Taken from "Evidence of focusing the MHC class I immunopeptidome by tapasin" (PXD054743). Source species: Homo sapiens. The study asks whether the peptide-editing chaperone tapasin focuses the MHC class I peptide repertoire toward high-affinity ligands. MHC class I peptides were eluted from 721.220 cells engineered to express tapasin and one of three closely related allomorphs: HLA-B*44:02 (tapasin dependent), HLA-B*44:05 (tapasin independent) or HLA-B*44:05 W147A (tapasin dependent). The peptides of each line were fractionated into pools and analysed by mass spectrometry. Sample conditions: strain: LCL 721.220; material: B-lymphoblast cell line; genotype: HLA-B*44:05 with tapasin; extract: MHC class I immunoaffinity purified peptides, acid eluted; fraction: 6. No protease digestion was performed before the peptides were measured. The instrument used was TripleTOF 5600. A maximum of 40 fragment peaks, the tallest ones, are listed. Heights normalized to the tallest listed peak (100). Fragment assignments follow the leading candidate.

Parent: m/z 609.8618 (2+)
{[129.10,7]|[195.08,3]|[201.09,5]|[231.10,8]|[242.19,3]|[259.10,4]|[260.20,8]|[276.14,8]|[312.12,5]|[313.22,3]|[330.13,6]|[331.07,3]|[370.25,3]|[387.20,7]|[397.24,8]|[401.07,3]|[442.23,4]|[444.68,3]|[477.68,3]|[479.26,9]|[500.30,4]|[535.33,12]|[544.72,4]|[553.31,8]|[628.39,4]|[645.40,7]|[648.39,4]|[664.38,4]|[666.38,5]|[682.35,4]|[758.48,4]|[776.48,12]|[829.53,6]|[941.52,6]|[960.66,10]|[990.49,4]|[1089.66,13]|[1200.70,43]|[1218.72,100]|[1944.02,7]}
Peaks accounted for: y2 +KI = 260.20, y4 +FQ = 535.33, y9 = 1089.66, b2 +EE = 259.10, b3 +A = 330.13, y2-H2O = 242.19, b3-H2O = 312.12, b5-H2O = 553.31, b6-H2O = 666.38, b8-H2O = 941.52, precursor = 1218.72
Possible sequences:
  EEALKIFQKI (99%)
Modifications: none
Precursor error: +5.8 ppm
Explained intensity: 46%
Backbone bonds with an ion: 5 of 9
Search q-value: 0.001
Protein's organism: Homo sapiens
Measured neutral mass: 1217.709 Da
Stretches of unproven order: L4-I6, F7-Q8, K9-I10